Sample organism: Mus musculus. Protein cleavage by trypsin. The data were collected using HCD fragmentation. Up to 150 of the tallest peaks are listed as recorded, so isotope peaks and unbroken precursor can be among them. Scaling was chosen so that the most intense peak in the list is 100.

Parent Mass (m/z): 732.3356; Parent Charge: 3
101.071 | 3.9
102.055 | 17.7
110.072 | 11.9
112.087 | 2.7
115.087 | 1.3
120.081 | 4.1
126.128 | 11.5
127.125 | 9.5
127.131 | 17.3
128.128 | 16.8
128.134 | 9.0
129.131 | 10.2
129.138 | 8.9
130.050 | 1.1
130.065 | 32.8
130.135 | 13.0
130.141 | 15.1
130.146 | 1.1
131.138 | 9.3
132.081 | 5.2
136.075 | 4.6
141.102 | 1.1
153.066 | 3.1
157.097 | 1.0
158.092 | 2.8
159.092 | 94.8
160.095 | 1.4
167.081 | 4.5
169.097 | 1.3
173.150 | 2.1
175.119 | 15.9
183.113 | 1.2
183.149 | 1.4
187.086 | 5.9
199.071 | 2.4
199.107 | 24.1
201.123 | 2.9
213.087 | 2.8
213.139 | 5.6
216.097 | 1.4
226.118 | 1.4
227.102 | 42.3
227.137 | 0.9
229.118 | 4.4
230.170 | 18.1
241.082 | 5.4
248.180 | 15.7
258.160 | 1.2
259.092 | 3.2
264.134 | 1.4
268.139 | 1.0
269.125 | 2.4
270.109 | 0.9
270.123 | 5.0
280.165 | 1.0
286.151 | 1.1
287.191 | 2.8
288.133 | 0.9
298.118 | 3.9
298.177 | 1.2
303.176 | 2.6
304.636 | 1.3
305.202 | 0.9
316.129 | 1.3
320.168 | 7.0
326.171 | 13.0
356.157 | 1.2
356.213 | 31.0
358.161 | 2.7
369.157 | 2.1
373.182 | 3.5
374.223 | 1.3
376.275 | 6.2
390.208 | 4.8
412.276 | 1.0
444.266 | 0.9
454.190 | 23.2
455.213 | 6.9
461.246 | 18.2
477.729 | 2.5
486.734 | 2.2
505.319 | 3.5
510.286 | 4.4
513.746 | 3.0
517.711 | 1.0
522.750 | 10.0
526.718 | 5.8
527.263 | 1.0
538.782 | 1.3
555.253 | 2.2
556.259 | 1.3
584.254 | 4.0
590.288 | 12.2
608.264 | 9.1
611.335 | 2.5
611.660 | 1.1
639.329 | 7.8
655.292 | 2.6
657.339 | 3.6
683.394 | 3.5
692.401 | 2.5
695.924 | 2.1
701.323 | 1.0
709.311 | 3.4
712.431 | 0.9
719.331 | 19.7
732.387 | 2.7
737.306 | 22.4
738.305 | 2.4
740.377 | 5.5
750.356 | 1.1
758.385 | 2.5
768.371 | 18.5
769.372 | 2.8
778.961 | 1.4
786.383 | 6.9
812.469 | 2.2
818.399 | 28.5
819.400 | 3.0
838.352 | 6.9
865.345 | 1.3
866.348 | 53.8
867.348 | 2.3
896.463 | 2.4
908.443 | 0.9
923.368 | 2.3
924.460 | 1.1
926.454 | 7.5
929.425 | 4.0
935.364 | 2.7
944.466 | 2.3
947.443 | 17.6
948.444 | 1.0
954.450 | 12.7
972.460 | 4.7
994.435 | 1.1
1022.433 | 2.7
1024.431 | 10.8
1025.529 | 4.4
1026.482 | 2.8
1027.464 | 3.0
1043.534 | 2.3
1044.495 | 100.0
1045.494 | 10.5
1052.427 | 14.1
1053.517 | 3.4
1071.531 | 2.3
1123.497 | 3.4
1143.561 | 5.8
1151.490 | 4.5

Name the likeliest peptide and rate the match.
[+229.1629]-GS[+79.9663]PGEEWVPEVEEASQR
Probability correct: 99%
Other possibilities: none close

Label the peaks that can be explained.
1044.495 y9, 159.092 imm(W), 866.348 b6, 227.102 PE internal, 356.213 b2-H3PO4, 818.399 y7, 199.107 PE-CO internal, 454.190 b2, 737.306 b5, 719.331 y6, 768.371 b6-H3PO4, 461.246 y4, 230.170 tag ion, 102.055 imm(E), 947.443 y8, 127.131 tag reporter, 128.128 tag reporter, 175.119 y1, 130.141 tag reporter, 1052.427 b7, 326.171 VPE internal, 130.135 tag reporter, 954.450 b7-H3PO4, 590.288 y5, 126.128 tag reporter, 1024.431 a7, 1045.494 y9 isotope, 129.131 tag reporter, 522.750 y9^2+, 127.125 tag reporter, 131.138 tag reporter, 608.264 b4, 128.134 tag reporter, 129.138 tag reporter, 639.329 b5-H3PO4, 455.213 PEVE internal, 838.352 a6, 1143.561 y10, 241.082 EE-H2O internal, 390.208 y3, 1151.490 b8, 510.286 b4-H3PO4, 229.118 EV internal, 929.425 y8-H2O, 584.254 PEVEE internal, 101.071 imm(Q), 298.118 EW-H2O internal, 373.182 y3-NH3, 1053.517 b8-H3PO4, 1123.497 a8, 709.311 a5, 259.092 EE internal, 1027.464 y9-NH3, 819.400 y7 isotope, 513.746 y9-H2O^2+, 201.123 EV-CO internal, 1026.482 y9-H2O, 769.372 b6-H3PO4 isotope, 287.191 b1, 158.092 y1-NH3, 112.087 imm(R-NH3), 358.161 EVE internal, 303.176 y2, 655.292 PEVEEA internal, 738.305 b5 isotope, 867.348 b6 isotope, 160.095 imm(W) isotope, 216.097 SQ internal, 316.129 EW internal, 286.151 y2-NH3, 130.146 tag reporter, 948.444 y8 isotope, 701.323 y6-H2O, 288.133 EW-CO internal

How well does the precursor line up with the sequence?
We calculate m/z 732.3334, so the error is +3.1 ppm.